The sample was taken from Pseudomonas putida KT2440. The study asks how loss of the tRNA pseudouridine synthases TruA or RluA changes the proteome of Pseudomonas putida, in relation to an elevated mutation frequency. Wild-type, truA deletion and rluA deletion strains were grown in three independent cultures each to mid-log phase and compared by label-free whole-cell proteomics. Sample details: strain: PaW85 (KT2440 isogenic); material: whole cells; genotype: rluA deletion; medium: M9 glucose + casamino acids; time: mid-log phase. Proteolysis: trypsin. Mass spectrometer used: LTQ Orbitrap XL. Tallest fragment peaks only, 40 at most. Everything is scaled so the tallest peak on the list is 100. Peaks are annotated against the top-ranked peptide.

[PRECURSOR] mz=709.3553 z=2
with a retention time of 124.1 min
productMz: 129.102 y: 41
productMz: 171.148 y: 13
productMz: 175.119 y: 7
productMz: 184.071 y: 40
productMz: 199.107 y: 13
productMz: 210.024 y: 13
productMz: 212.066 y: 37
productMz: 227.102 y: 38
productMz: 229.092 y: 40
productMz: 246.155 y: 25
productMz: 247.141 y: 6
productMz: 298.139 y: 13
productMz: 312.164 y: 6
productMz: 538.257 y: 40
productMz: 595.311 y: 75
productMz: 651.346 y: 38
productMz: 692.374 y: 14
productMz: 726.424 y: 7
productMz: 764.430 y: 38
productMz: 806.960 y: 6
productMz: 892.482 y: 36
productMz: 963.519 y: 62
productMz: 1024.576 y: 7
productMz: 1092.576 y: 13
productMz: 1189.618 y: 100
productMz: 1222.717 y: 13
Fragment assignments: 175.119: y1 +R, 246.155: y2 +A, 538.257: y4 +YE, 651.346: y5 +I, 764.430: y6 +L, 892.482: y7 +Q, 963.519: y8 +A, 1092.576: y9 +E, 1189.618: y10 +P, 595.311: y10^2, 229.092: b2 +NN, 212.066: b2-17, 199.107: int(PE-28), 227.102: int(PE), 298.139: int(PEA)
Candidate peptides:
#1 NNPEAQLIYEAR (99%)
Mods: none | Mass error: -2.6 ppm | Bond coverage: 9 of 11 | From protein: Glutamate 5-kinase (proB, Q88Q07) | Protein positions: 185-196 | Protein's organism: Pseudomonas putida | Neutral mass: 1416.696 Da | Residues whose order the peaks leave open: Y9-E10